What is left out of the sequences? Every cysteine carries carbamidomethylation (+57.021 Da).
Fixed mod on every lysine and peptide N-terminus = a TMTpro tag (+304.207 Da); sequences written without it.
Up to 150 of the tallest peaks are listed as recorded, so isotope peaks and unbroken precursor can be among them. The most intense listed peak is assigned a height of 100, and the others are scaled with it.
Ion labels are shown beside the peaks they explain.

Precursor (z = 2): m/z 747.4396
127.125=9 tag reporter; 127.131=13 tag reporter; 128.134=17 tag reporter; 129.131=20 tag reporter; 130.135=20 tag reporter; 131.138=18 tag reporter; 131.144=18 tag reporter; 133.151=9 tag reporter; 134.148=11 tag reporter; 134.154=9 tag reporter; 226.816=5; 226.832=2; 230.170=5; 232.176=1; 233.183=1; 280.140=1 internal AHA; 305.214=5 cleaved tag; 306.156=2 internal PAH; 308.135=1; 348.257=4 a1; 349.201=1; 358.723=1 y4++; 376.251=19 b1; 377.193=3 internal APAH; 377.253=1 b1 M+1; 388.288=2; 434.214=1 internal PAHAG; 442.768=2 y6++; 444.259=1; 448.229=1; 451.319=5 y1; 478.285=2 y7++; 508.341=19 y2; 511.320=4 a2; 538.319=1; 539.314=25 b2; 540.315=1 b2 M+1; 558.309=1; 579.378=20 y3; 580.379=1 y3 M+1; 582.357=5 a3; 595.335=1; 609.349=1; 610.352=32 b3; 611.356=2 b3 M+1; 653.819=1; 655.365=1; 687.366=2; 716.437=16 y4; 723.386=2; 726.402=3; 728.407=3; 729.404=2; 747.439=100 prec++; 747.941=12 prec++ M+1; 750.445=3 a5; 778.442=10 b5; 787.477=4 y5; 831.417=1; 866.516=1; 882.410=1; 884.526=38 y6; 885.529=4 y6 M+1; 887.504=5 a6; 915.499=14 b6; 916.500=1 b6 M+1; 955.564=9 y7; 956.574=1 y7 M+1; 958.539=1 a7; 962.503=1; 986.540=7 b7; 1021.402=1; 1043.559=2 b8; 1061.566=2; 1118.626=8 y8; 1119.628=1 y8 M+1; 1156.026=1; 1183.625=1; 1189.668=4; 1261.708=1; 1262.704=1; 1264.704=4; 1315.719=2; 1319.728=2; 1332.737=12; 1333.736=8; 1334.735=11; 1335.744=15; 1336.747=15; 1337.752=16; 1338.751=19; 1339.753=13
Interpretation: AYAPAHAGK - very strong
Chemical formula: C56[13C]14H110N14[15N]4O17
Monoisotopic mass: 1492.8647 Da
Explained intensity: 76%
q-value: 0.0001
Protein match: 2-methylcitrate dehydratase (Bd2500, Q6MKA6)
Taxon: Bdellovibrio bacteriovorus
Observed mass: 1492.865 Da
Stretches of unproven order: none

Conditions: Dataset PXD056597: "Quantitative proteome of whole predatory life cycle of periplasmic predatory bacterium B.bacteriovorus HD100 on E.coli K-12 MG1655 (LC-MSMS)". The sample material stems from Bdellovibrio bacteriovorus HD100. Experimental condition: strain: HD100 and K-12 MG1655; material: cell pellet; genotype: wild type; medium: Ca/HEPES buffer. The digesting enzyme was trypsin. The experiment used Orbitrap Fusion Lumos as its mass spectrometer.